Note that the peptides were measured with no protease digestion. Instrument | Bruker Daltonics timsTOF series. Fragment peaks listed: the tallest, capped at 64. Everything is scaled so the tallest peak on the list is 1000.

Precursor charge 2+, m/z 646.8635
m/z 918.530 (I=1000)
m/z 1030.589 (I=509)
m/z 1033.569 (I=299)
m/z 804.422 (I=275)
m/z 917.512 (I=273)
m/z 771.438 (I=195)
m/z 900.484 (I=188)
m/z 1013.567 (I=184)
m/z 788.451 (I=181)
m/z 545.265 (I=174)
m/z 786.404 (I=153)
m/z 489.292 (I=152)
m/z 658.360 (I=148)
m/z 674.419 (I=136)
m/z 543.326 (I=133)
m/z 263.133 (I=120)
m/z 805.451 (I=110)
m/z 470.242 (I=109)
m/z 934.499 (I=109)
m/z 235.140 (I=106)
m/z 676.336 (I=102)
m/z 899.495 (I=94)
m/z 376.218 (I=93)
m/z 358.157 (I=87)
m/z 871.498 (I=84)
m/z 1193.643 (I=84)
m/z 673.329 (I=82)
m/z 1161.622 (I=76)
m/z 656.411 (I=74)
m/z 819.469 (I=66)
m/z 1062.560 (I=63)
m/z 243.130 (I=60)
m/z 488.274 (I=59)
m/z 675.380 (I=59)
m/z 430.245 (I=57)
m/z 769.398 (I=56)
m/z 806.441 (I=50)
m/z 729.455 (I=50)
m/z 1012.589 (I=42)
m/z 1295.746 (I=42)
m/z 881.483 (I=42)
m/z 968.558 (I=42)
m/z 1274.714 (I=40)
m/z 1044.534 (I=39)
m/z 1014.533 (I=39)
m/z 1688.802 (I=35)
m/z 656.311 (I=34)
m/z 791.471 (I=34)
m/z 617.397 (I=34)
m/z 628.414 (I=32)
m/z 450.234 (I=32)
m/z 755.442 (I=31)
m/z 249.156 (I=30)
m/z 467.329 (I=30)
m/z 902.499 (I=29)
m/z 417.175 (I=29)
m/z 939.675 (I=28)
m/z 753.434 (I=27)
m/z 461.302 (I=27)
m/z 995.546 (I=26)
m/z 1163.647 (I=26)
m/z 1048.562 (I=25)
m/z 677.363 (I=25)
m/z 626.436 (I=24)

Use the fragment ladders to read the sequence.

A precursor at m/z 646.8635 with charge 2+ means a neutral mass of 1291.712 Da.

The y-ion series, read from the C-terminus, with a start of 19.018 (water plus a proton):
y? 488.274: +469.256 = an unread stretch
y? 676.336: +188.062 = a gap consistent with G + M, or S + T
y? 804.422: +128.086 = K
y? 917.512: +113.090 = L/I
y? 1030.589: +113.077 = L/I
y? 1193.643: +163.054 = Y
Mass difference, last y ion to MH+: 99.08 = V

Reading from the N-terminal end, the b series starts at a proton (1.007):
b2 263.133: +262.126 = a gap consistent with V + Y
b3 376.218: +113.085 = L/I
b4 489.292: +113.074 = L/I
b5 617.397: +128.105 = K
b6 674.419: +57.022 = G
b7 805.451: +131.032 = M
b8 918.530: +113.079 = L/I
b9 1033.569: +115.039 = D
b10 1161.622: +128.053 = Q
MH+ minus water minus the last b ion: 113.09 = L/I

Assigned peptide VYILKGMIDQI, theoretical mass 1291.721 Da. Caveat: nothing in these steps tells L from I.

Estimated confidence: firm
Matched peaks:
  918.530 b8
  1030.589 y9
  1033.569 b9
  804.422 y7
  917.512 y8
  900.484 y8-NH3
  1013.567 y9-NH3
  788.451 b7-NH3
  786.404 y7-H2O
  489.292 b4
  674.419 b6
  263.133 b2
  805.451 b7
  470.242 y4-H2O
  235.140 a2
  676.336 y6
  899.495 y8-H2O
  376.218 b3
  358.157 y3-NH3
  1193.643 y10
  1161.622 b10
  656.411 b6-H2O
  243.130 y2-NH3
  488.274 y4
  430.245 int LKGM
  806.441 b7 M+1
  1012.589 y9-H2O
  617.397 b5
  450.234 y8-H2O++
  417.175 int GMID
  461.302 a4